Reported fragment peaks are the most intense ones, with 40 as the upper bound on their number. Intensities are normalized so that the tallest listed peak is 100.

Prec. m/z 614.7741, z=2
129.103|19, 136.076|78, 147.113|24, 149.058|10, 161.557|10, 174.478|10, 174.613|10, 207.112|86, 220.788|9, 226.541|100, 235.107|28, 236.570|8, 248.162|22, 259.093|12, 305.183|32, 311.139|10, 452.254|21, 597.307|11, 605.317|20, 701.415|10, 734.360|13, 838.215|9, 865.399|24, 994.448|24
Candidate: AYEMEEEVTK
Estimated probability: 0.99
Other possibilities: none found
Theoretical neutral mass: 1227.5329 Da | Precursor mass error: +0.6 ppm | Explained intensity: 58% | Cleavages seen: 6 of 9
Fragment assignments: y1 at 147.113, y2 at 248.162, y5 at 605.317, y6 at 734.360, y7 at 865.399, y8 at 994.448, b2 at 235.107, y1-H2O at 129.103, a2 at 207.112, internal-EE at 259.093, immonium Y at 136.076

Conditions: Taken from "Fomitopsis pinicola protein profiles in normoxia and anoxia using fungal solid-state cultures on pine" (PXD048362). Taxonomy: Fomitopsis pinicola. Proteolytic enzyme: trypsin. The instrument used was Orbitrap Exploris 480.